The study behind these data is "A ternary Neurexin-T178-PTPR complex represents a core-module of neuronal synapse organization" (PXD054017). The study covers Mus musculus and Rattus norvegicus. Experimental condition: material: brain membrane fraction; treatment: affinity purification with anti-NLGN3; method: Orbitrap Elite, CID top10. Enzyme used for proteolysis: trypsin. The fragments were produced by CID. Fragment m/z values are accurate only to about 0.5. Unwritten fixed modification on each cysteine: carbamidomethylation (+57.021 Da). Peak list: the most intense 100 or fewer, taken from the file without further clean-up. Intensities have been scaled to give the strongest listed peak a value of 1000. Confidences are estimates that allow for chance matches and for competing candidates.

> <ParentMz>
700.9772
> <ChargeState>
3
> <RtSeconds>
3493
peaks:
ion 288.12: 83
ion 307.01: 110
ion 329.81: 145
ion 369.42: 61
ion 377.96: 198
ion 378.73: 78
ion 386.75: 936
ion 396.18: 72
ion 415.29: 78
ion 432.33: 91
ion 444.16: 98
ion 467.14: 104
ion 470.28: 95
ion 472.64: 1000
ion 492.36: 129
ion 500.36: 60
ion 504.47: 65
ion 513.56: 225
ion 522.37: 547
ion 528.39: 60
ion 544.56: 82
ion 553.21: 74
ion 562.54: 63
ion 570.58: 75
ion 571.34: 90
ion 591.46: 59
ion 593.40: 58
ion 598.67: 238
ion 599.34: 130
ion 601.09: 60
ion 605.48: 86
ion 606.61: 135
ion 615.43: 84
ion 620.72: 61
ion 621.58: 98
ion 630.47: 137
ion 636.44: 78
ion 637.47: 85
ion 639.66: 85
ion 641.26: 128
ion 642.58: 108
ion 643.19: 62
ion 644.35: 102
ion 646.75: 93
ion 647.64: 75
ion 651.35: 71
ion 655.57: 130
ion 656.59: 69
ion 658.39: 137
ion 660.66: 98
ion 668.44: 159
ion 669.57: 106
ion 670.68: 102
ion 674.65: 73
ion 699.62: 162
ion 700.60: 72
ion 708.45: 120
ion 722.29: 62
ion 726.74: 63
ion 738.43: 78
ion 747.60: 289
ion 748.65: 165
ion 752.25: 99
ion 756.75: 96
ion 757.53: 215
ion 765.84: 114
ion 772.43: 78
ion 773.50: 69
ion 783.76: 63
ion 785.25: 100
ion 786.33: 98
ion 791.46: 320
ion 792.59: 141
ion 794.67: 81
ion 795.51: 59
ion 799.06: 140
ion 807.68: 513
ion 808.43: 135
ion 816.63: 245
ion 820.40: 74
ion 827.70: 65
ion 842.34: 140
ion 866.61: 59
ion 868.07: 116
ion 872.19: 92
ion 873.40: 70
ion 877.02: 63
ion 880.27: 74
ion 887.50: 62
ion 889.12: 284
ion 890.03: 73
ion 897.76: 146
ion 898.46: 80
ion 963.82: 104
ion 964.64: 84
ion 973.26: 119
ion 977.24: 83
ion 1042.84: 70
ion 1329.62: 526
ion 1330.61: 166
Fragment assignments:
432.33 → y3 +TRR
658.39 → y5 +PE
329.81 → y5²⁺
772.43 → y6 +N
386.75 → y6²⁺
887.50 → y7 +D
522.37 → y8²⁺ +R
615.43 → y10²⁺ +AD
708.45 → y11²⁺ +W
472.64 → y11³⁺
765.84 → y12²⁺ +D
816.63 → y13²⁺ +T
307.01 → b2 +[+27.9949]-FM
470.28 → b3 +Y
872.19 → b6 +TDW
1329.62 → b10
722.29 → b11²⁺ +N
415.29 → y3-NH3
553.21 → b4-H2O
963.82 → b15²⁺ or y15²⁺
1330.61 → b10 isotope
Putative peptide: [+27.9949]-FMYTDWADRDNPETRR
How sure: 0.80
Other contenders: none of these (confidence 0.20)
Measured neutral mass: 2099.910 Da